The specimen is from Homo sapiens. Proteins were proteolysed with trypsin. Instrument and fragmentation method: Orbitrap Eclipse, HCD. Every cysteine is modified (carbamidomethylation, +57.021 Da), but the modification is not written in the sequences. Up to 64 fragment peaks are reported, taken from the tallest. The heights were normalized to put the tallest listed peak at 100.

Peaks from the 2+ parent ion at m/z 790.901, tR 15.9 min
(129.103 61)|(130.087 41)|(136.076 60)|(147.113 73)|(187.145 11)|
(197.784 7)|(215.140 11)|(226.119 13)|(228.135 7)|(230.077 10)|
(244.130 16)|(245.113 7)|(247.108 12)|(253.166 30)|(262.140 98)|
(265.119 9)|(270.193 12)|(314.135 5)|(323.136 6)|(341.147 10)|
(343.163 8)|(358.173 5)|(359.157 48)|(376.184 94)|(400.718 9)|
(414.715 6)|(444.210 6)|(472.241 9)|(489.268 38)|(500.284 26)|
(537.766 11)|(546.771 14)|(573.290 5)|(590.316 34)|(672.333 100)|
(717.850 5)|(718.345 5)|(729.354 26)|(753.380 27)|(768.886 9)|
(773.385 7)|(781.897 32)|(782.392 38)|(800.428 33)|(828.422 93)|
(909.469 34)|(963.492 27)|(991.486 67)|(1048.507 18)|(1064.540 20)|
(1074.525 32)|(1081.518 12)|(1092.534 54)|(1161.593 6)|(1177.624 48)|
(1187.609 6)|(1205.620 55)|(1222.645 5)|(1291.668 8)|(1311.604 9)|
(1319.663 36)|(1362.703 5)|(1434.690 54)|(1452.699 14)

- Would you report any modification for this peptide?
  The answer is no.

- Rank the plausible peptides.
  LRTEGDGVYTLNDK 99%

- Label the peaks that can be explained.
  y1-H2O: 129.103
y1-NH3: 130.087
Imm-Y: 136.076
y1: 147.113
TL-CO internal: 187.145
TL internal: 215.140
LN internal: 228.135
ND internal: 230.077
y2-H2O: 244.130
y2-NH3: 245.113
YT-H2O internal: 247.108
b2-NH3: 253.166
y2: 262.140
YT internal: 265.119
b2: 270.193
LND internal: 343.163
y3-H2O: 358.173
y3-NH3: 359.157
y3: 376.184
b8(2+): 414.715
TLND internal: 444.210
y4-NH3: 472.241
y4: 489.268
b4: 500.284
b10-H2O(2+): 537.766
b10(2+): 546.771
y5-NH3: 573.290
y5: 590.316
b6: 672.333
b13(2+): 717.850
b13(2+) iso1: 718.345
b7: 729.354
y6: 753.380
precursor-H2O(2+): 781.897
precursor-NH3(2+): 782.392
a8: 800.428
b8: 828.422
y8: 909.469
a9: 963.492
b9: 991.486
a10: 1064.540
b10-H2O: 1074.525
y10: 1081.518
b10: 1092.534
a11: 1177.624
b11-H2O: 1187.609
b11: 1205.620
a12: 1291.668
y12: 1311.604
b12: 1319.663
b13: 1434.690